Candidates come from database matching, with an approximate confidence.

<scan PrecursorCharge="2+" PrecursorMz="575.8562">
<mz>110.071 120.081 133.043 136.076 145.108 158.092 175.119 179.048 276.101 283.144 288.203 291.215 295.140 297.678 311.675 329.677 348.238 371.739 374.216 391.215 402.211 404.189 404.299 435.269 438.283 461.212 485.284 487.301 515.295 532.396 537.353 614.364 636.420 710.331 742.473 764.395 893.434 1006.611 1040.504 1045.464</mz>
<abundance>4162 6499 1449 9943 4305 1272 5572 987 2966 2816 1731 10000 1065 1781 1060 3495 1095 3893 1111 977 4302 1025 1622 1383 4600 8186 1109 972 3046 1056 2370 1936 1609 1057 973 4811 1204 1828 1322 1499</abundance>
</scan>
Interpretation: (+144.10)-AGEIVVFK(+144.10) 0.99
Mods: an iTRAQ 4-plex tag on the N-terminus and an iTRAQ 4-plex tag on K8 | Molecular formula: C49[13C]6H91N11[15N]2O13 | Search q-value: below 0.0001 | Protein: Signal peptidase complex catalytic subunit SEC11C (Sec11c, Q9D8V7) | Position in protein: 91-98 | Organism: Mus musculus | Observed mass: 1149.698 Da
Fragment assignments:
291.215,y1 +K(+144.10)
438.283,y2 +F
537.353,y3 +V
636.420,y4 +V
402.211,b3 +(+144.10)-AGE
515.295,b4 +I
614.364,b5 +V
374.216,a3
487.301,a4
120.081,immonium F
145.108,whole tag

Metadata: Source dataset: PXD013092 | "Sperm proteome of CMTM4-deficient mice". The sample was taken from Mus musculus. Recorded for this sample: material: sperm; itraq mix: Cmtm4 knockout and wild type. Digestion protease: trypsin. Tandem mass spectra were obtained on Q Exactive.